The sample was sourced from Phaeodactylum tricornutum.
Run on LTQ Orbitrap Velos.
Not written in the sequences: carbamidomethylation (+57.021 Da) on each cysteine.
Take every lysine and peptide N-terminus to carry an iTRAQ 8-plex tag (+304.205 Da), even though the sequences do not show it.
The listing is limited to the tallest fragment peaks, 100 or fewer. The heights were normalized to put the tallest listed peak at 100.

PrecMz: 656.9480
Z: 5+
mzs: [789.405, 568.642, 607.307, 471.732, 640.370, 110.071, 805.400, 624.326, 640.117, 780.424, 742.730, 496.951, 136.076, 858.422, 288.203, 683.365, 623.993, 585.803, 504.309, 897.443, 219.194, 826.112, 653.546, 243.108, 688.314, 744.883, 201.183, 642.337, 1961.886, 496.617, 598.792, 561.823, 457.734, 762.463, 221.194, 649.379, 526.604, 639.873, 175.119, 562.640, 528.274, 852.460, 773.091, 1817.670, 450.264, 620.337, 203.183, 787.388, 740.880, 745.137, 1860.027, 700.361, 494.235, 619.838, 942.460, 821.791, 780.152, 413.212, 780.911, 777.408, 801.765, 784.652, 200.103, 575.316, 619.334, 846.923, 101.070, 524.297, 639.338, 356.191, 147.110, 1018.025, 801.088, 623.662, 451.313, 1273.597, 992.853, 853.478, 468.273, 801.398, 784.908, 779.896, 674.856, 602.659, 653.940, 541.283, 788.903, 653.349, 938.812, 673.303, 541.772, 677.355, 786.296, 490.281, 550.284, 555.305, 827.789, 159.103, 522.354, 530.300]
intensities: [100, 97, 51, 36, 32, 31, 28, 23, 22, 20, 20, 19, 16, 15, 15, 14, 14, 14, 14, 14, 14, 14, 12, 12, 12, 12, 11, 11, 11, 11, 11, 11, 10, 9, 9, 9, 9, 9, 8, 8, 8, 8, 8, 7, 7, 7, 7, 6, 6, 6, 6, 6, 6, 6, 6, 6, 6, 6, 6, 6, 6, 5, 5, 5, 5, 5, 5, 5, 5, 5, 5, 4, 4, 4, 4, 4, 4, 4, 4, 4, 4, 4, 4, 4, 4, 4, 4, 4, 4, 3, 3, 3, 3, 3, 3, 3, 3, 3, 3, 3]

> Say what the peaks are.
175.119 is y1 +R; 288.203 is y2 +I; 575.316 is y5 +ASE; 504.309 is y6(2+) +K; 561.823 is y7(2+) +D; 619.334 is y8(2+) +D; 683.365 is y9(2+) +Q; 740.880 is y10(2+) +D; 789.405 is y11(2+) +P; 526.604 is y11(3+); 846.923 is y12(2+) +D; 897.443 is y13(2+) +T; 742.730 is y14(3+) +K; 780.424 is y15(3+) +I; 826.112 is y16(3+) +H; 468.273 is b1 +Y; 555.305 is b2 +S; 642.337 is b3 +S; 805.400 is b4 +Y; 942.460 is b5 +H; 471.732 is b5(2+); 528.274 is b6(2+) +I; 496.617 is b7(3+) +K; 530.300 is b8(3+) +T; 852.460 is b9(2+) +D; 568.642 is b9(3+); 639.338 is b11(3+) +PD; 674.856 is y9-NH3(2+); 624.326 is b3-H2O; 787.388 is b4-H2O; 777.408 is a4; 653.349 is precursor-H2O(5+); 653.546 is precursor-NH3(5+); 649.379 is internal-KTD; 762.463 is internal-IKTD; 101.070 is immonium Q; 110.071 is immonium H; 136.076 is immonium Y; 496.951 is b7(3+) M+1; 619.838 is y8(2+) M+1; 620.337 is y8(2+) M+2

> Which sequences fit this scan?
YSSYHIKTDPDQDDKASEIR
Chance of being right: 99%
Alternatives: none in contention